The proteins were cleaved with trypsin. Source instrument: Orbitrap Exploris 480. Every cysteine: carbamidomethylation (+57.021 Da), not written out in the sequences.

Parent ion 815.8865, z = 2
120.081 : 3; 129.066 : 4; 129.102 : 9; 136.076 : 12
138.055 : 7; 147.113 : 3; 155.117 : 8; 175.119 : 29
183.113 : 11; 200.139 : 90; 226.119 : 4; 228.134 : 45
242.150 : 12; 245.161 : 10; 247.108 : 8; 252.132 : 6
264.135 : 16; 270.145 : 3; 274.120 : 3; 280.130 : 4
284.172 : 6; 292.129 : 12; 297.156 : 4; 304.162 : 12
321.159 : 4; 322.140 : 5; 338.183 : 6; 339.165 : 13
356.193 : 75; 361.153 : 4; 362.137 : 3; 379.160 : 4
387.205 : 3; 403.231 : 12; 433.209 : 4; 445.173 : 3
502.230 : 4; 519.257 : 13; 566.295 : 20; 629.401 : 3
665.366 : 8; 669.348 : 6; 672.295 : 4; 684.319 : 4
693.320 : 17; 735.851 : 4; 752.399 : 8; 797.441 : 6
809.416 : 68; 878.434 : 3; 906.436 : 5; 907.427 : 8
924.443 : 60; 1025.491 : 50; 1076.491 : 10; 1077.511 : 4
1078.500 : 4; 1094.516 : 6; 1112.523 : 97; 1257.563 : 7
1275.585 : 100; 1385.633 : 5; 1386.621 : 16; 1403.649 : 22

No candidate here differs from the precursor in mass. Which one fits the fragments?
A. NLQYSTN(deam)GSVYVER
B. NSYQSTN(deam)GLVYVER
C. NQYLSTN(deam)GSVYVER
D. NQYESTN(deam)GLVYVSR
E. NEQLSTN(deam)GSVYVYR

A (NLQYSTN(deam)GSVYVER). Matched fragment ions of the b and y series: 15 for A, 5 for B, 11 for C, 1 for D and 2 for E.

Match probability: 99%
Fragment matches: y1 = 175.119; y2 = 304.162; y3 = 403.231; y4 = 566.295; y5 = 665.366; y6 = 752.399; y7 = 809.416; y8 = 924.443; y9 = 1025.491; y10 = 1112.523; y11 = 1275.585; y12 = 1403.649; b2 = 228.134; b3 = 356.193; b4 = 519.257; y8-H2O = 906.436; y10-H2O = 1094.516; y12-H2O = 1385.633; y12-NH3 = 1386.621; y12-H2O^2 = 693.320; b3-H2O = 338.183; b3-NH3 = 339.165; b4-NH3 = 502.230; a2 = 200.139; int(LQ) = 242.150; int(QY-CO) = 264.135; int(QY) = 292.129; int(QYS-H2O) = 361.153; int(QYS) = 379.160; immonium Y = 136.076